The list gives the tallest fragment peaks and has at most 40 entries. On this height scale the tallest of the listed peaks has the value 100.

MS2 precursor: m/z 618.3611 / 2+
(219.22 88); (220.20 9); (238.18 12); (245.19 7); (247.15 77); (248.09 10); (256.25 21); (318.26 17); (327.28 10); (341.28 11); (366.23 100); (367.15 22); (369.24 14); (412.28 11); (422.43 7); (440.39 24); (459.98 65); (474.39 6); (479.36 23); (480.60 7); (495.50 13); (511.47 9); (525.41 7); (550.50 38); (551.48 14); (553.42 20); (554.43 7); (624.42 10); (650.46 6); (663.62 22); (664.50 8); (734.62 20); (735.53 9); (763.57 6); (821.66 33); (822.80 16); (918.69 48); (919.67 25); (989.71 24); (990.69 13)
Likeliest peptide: FVAPSAIALPLH
Est. probability: 99%
Matched intensity: 76%
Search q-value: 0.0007
Neutral mass: 1234.708 Da
Labelled peaks: 219.22 is a2+; 247.15 is b2+; 318.26 is b3+; 366.23 is y3+; 367.15 is y3+ isotope; 459.98 is y9++; 474.39 is a5+; 479.36 is y4+; 495.50 is y10++; 550.50 is y5+; 551.48 is y5+ isotope; 663.62 is y6+; 664.50 is y6+ isotope; 734.62 is y7+; 735.53 is y7+ isotope; 821.66 is y8+; 822.80 is y8+ isotope; 918.69 is y9+; 919.67 is y9+ isotope; 989.71 is y10+; 990.69 is y10+ isotope

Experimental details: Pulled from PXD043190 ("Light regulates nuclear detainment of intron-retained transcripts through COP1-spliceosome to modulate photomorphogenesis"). Sampled organism(s): Arabidopsis thaliana. Experimental condition: genotype: DCS4 overexpression (Flag tag); treatment: immunoprecipitation bait DCS4 (Flag tag). The digestion used trypsin. Fragmentation was carried out by HCD, with Orbitrap Fusion as the instrument. Expect fragment mass errors of up to 0.5 m/z.